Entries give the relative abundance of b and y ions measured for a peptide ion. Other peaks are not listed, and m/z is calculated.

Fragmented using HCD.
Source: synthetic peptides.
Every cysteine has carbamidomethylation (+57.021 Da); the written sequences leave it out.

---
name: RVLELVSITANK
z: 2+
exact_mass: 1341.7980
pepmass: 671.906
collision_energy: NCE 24
ms2:
- [147.11, 37, "y1"]
- [261.16, 65, "y2"]
- [332.19, 39, "y3"]
- [369.26, 6, "b3"]
- [433.24, 51, "y4"]
- [455.79, 4, "b8^2"]
- [498.30, 12, "b4"]
- [506.31, 35, "b9^2"]
- [546.32, 8, "y5"]
- [611.39, 12, "b5"]
- [633.36, 37, "y6"]
- [710.46, 65, "b6"]
- [732.43, 8, "y7"]
- [797.49, 29, "b7"]
- [845.51, 16, "y8"]
- [910.57, 76, "b8"]
- [1011.62, 63, "b9"]
- [1082.66, 100, "b10"]
- [1196.70, 49, "b11"]

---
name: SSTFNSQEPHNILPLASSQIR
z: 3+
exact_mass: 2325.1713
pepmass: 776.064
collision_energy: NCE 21
ms2:
- [175.07, 5, "b2"]
- [175.12, 2, "y1"]
- [276.12, 5, "b3"]
- [288.20, 1, "y2"]
- [416.26, 1, "y3"]
- [423.19, 5, "b4"]
- [436.25, 62, "y8^2"]
- [492.80, 9, "y9^2"]
- [503.29, 3, "y4"]
- [537.23, 5, "b5"]
- [590.33, 12, "y5"]
- [615.26, 4, "b11^2"]
- [624.26, 3, "b6"]
- [661.36, 14, "y6"]
- [671.80, 22, "b12^2"]
- [674.89, 2, "y12^2"]
- [723.41, 30, "y13^2"]
- [728.35, 40, "b13^2"]
- [752.32, 3, "b7"]
- [774.45, 6, "y7"]
- [787.94, 13, "y14^2"]
- [833.42, 4, "b15^2"]
- [851.97, 9, "y15^2"]
- [868.93, 5, "b16^2"]
- [871.50, 100, "y8"]
- [881.36, 6, "b8"]
- [895.48, 25, "y16^2"]
- [912.45, 2, "b17^2"]
- [952.50, 44, "y17^2"]
- [984.58, 12, "y9"]
- [1026.04, 26, "y18^2"]
- [1076.56, 10, "y19^2"]
- [1342.60, 3, "b12"]
- [1455.69, 13, "b13"]

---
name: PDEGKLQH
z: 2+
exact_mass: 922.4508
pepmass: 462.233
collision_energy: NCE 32
ms2:
- [156.08, 100, "y1"]
- [213.09, 44, "b2"]
- [284.14, 11, "y2"]
- [291.67, 1, "y5^2"]
- [342.13, 14, "b3"]
- [356.19, 2, "y6^2"]
- [397.22, 18, "y3"]
- [399.15, 6, "b4"]
- [413.71, 7, "y7^2"]
- [527.25, 11, "b5"]
- [582.34, 21, "y5"]
- [640.33, 9, "b6"]
- [711.38, 24, "y6"]
- [768.39, 7, "b7"]
- [826.41, 54, "y7"]

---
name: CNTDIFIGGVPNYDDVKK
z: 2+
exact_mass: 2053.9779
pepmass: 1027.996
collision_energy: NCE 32
ms2:
- [275.08, 25, "b2"]
- [275.21, 6, "y2"]
- [374.28, 5, "y3"]
- [376.13, 13, "b3"]
- [489.30, 9, "y4"]
- [491.16, 57, "b4"]
- [604.24, 18, "b5"]
- [604.33, 6, "y5"]
- [751.31, 16, "b6"]
- [767.39, 4, "y6"]
- [864.39, 7, "b7"]
- [881.44, 2, "y7"]
- [978.49, 100, "y8"]
- [1077.56, 9, "y9"]
- [1134.58, 18, "y10"]
- [1191.60, 87, "y11"]
- [1304.68, 35, "y12"]
- [1451.75, 40, "y13"]
- [1564.84, 5, "y14"]
- [1679.86, 1, "y15"]

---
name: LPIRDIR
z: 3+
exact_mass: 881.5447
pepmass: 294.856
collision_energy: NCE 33
ms2:
- [175.12, 39, "y1"]
- [211.14, 6, "b2"]
- [280.17, 4, "y4^2"]
- [288.20, 100, "y2"]
- [298.18, 2, "b5^2"]
- [336.71, 14, "y5^2"]
- [385.24, 18, "y6^2"]
- [403.23, 8, "y3"]
- [595.36, 2, "b5"]

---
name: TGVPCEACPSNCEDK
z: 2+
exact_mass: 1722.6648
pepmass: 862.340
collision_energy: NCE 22
ms2:
- [258.14, 2, "b3"]
- [644.27, 1, "b6"]
- [715.31, 2, "b7"]
- [733.77, 100, "y12^2"]
- [783.31, 4, "y13^2"]
- [849.34, 8, "y7"]
- [875.34, 4, "b8"]
- [1009.37, 4, "y8"]
- [1080.41, 2, "y9"]
- [1209.45, 1, "y10"]
- [1466.53, 6, "y12"]

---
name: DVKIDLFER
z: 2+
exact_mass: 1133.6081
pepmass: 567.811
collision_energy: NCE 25
ms2:
- [175.12, 5, "y1"]
- [215.10, 5, "b2"]
- [343.20, 8, "b3"]
- [451.23, 5, "y3"]
- [456.28, 16, "b4"]
- [460.76, 100, "y7^2"]
- [510.30, 74, "y8^2"]
- [564.31, 16, "y4"]
- [571.31, 5, "b5"]
- [679.34, 47, "y5"]
- [792.43, 63, "y6"]
- [920.52, 18, "y7"]

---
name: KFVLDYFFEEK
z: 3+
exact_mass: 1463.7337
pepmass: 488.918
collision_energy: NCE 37
ms2:
- [147.11, 33, "y1"]
- [276.16, 61, "y2"]
- [276.64, 3, "y4^2"]
- [350.17, 2, "y5^2"]
- [375.24, 37, "b3"]
- [405.20, 27, "y3"]
- [457.24, 1, "b7^2"]
- [488.32, 32, "b4"]
- [552.27, 100, "y4"]
- [603.35, 53, "b5"]
- [699.33, 31, "y5"]
- [766.41, 19, "b6"]
- [862.40, 4, "y6"]
- [913.48, 2, "b7"]
- [977.43, 1, "y7"]

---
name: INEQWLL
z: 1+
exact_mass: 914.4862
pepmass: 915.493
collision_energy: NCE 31
ms2:
- [228.13, 78, "b2"]
- [245.19, 21, "y2"]
- [357.18, 94, "b3"]
- [485.24, 87, "b4"]
- [671.31, 100, "b5"]
- [784.40, 40, "b6"]